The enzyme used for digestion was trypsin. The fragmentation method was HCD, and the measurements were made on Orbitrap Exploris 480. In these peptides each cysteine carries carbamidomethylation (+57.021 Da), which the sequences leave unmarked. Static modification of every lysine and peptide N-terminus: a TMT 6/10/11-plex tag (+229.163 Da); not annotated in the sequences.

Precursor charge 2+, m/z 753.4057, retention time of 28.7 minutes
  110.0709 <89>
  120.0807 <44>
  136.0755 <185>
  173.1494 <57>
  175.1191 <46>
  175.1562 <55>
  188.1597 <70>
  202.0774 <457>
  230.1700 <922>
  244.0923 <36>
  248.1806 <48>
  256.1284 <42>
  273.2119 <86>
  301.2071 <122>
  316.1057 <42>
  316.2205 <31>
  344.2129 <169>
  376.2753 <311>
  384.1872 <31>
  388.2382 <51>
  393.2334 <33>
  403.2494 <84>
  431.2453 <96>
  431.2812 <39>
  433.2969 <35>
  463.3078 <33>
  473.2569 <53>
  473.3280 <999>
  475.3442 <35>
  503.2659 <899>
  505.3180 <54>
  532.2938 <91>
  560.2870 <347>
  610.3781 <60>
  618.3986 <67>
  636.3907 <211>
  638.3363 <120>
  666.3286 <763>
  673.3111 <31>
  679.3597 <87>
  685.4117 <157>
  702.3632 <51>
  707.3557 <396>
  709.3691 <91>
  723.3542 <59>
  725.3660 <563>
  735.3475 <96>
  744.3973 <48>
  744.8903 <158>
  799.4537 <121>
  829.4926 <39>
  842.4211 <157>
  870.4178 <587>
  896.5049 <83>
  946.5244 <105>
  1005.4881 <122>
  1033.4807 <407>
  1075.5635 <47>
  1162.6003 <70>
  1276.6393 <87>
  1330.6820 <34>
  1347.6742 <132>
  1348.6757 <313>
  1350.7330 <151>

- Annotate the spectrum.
  473.33 = y2 | 230.17 = cleaved tag | 870.42 = b5 | 1033.48 = b6 | 707.36 = b4 | 560.29 = b3 | 376.28 = y1 | 636.39 = y3 | 136.08 = immonium Y | 344.21 = b1 | 744.89 = p-NH3 2+ | 842.42 = a5 | 1005.49 = a6 | 799.45 = y4 | 946.52 = y5 | 431.25 = b2 | 532.29 = a3 | 679.36 = a4 | 403.25 = a2 | 1162.60 = y7 | 744.40 = p-H2O 2+ | 1075.56 = y6 | 120.08 = immonium F | 316.22 = a1

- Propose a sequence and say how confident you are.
  NSEFYYPK
How sure: almost certain
Other candidates: none found

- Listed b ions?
  b1, b2, b3, b4, b5 and b6.

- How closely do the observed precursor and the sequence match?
  We calculate m/z 753.4057, so the error is 0.0 ppm.

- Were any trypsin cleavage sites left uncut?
  The peptide contains none.